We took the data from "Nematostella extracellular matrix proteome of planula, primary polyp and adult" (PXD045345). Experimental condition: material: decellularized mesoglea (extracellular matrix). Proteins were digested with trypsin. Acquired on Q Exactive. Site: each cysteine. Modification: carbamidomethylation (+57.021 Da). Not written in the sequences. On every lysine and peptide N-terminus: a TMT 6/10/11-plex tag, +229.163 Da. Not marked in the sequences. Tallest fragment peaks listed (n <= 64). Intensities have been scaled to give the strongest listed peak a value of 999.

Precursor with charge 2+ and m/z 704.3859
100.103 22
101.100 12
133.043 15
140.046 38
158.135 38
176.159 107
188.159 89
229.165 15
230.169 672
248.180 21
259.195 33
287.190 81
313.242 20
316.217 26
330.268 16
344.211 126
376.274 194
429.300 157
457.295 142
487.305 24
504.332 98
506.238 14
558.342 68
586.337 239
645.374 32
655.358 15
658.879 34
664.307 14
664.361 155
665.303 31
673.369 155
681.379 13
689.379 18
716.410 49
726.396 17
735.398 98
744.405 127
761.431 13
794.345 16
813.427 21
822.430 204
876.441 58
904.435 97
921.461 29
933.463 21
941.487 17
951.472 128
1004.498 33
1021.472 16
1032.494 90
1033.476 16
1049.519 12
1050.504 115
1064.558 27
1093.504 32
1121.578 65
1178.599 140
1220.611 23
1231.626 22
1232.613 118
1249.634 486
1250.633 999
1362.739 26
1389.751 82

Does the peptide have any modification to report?
No, none to report.

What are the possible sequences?
* GGIESACQK	99%

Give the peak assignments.
| m/z | ion |
|---|---|
| 133.04 | C(cam) immonium |
| 230.17 | tag ion |
| 259.20 | a1+ |
| 287.19 | b1+ |
| 316.22 | a2+ |
| 344.21 | b2+ |
| 376.27 | y1+ |
| 429.30 | a3+ |
| 457.30 | b3+ |
| 487.31 | y2-NH3+ |
| 504.33 | y2+ |
| 558.34 | a4+ |
| 586.34 | b4+ |
| 645.37 | a5+ |
| 655.36 | b5-H2O+ |
| 664.36 | y3+ |
| 673.37 | b5+ |
| 716.41 | a6+ |
| 726.40 | b6-H2O+ |
| 735.40 | y4+ |
| 744.41 | b6+ |
| 822.43 | y5+ |
| 876.44 | a7+ |
| 904.44 | b7+ |
| 933.46 | y6-H2O+ |
| 951.47 | y6+ |
| 1004.50 | a8+ |
| 1032.49 | b8+ |
| 1064.56 | y7+ |
| 1121.58 | y8+ |

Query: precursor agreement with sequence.
The calculated value is m/z 704.3869, and the resulting error is -1.5 ppm.

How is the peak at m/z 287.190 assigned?
The peak at m/z 287.190 belongs to b1+, i.e. the first residue (G), charge 1+.

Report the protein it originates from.
Uncharacterized protein (NEMVEDRAFT_v1g128127, A7SQY5), residues 262 to 270 (not unique: other genes encoding it, 1).